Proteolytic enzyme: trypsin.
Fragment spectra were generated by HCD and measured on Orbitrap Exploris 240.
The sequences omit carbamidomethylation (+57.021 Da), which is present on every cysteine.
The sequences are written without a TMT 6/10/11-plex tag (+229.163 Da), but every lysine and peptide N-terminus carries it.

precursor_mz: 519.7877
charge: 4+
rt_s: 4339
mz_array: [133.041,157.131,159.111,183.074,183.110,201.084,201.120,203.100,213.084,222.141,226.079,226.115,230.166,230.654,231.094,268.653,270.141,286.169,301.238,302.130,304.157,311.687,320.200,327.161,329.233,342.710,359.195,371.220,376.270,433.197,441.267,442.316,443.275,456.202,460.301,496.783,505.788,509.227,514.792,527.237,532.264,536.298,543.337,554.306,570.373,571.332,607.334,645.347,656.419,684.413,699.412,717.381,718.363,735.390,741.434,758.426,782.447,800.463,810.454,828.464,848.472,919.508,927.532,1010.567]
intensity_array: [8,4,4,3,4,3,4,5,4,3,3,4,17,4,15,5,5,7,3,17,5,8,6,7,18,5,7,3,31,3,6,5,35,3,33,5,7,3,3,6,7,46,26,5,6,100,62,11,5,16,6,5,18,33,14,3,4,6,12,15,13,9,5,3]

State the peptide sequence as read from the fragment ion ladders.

Precursor record: m/z 519.7877 | charge 4+ | neutral mass 2075.122 Da.

From a start of water plus a proton (19.018), the y ions read from the C-terminal end:
y1 376.270: +357.252 = K(+229.16)
y2 536.298: +160.028 = C(+57.02)
y3 607.334: +71.036 = A
y4 735.390: +128.056 = Q
y5 848.472: +113.082 = L/I
y6 919.508: +71.036 = A
Subtract the last y ion from the whole peptide (MH+): 1156.62 = unidentified residues

The b series goes from the N-terminus, and its starting value is a proton (1.007):
b1 329.233: +328.226 = V with the terminal +229.16
b2 443.275: +114.042 = N
b3 571.332: +128.057 = Q
b4 684.413: +113.081 = L/I
b5 741.434: +57.021 = G
b6 828.464: +87.030 = S
b7 927.532: +99.068 = V

Across the two ladders, b 927.532 to the complement of y 919.508: 230.10 = perhaps E + T, or M + V (order unknown)

Partial sequence: VNQLGSV<gap 230.10>ALQACK. Read L as L or I.

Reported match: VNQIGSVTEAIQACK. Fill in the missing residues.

- TE: calculated 230.090, observed 230.10
Calculated mass 2075.145 Da; observed 2075.122 Da.

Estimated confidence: 99%
Fragment annotation:
133.04: Imm-C(cam)
183.07: internal EA-H2O
183.11: internal VT-H2O
201.08: internal EA
201.12: internal VT
203.10: internal TE-CO
213.08: internal TE-H2O
230.17: whole tag
231.09: internal TE
268.65: y2^2+
301.24: a1
302.13: internal TEA
329.23: b1
376.27: y1
443.28: b2
536.30: y2
543.34: a3
554.31: b3-NH3
571.33: b3
607.33: y3
656.42: a4
684.41: b4
717.38: y4-H2O
718.36: y4-NH3
735.39: y4
741.43: b5
810.45: b6-H2O
828.46: b6
848.47: y5
919.51: y6
927.53: b7
1010.57: b8-H2O
Further peaks fit a co-eluting peptide: VLQETILVEER, 3+, precursor 519.97. Ions: y2 304.16, y3 433.20, b2 442.32, y4 532.26, b3 570.37, y5 645.35, b4 699.41, y6 758.43, b5 800.46